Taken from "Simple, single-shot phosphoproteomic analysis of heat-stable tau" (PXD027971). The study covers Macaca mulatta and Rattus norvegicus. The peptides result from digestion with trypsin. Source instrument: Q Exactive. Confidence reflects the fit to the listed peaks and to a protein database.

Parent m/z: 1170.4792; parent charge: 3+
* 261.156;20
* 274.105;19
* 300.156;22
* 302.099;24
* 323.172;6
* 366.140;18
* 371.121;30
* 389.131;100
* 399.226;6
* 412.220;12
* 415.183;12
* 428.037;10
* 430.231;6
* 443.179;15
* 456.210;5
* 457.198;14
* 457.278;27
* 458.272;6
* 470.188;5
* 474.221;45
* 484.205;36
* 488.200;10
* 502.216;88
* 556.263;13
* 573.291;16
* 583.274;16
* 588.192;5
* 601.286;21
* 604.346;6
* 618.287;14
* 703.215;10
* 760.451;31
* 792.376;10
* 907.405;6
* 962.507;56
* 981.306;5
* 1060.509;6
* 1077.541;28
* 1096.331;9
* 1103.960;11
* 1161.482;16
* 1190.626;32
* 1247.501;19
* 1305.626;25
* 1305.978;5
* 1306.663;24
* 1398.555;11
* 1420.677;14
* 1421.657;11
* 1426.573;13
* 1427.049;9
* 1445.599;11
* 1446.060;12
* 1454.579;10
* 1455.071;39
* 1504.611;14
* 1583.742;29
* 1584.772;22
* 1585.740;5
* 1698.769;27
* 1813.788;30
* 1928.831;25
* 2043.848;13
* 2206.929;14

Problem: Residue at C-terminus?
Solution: Lysine [K].

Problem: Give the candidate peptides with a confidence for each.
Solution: SDADLVGGGEDGDDYDDDDYDDIDSDRFPVNK
Confidence: good
Also possible: none close

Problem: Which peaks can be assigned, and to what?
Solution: {"261.156": "y2", "457.278": "y4", "604.346": "y5", "760.451": "y6", "962.507": "y8", "1077.541": "y9", "1190.626": "y10", "1420.677": "y12", "1583.742": "y13", "792.376": "y13²⁺", "1698.769": "y14", "1813.788": "y15", "907.405": "y15²⁺", "1928.831": "y16", "2043.848": "y17", "2206.929": "y18", "1103.960": "y18²⁺", "1161.482": "y19²⁺", "1247.501": "y21²⁺", "1426.573": "y25²⁺", "1455.071": "y26²⁺", "1504.611": "y27²⁺", "274.105": "b3", "389.131": "b4", "502.216": "b5", "601.286": "b6", "1060.509": "y9-NH3", "1446.060": "y26-H2O²⁺", "371.121": "b4-H2O", "484.205": "b5-H2O", "583.274": "b6-H2O", "474.221": "a5", "573.291": "a6", "300.156": "internal-ADL", "302.099": "internal-DAD", "399.226": "internal-ADLV", "415.183": "internal-DADL"}

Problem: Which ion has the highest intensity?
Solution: Peak at m/z 389.131, assigned b4: the first 4 residues (SDAD), charge 1+.

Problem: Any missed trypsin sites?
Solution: It contains 1, located after R27.

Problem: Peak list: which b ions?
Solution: b3, b4, b5 and b6.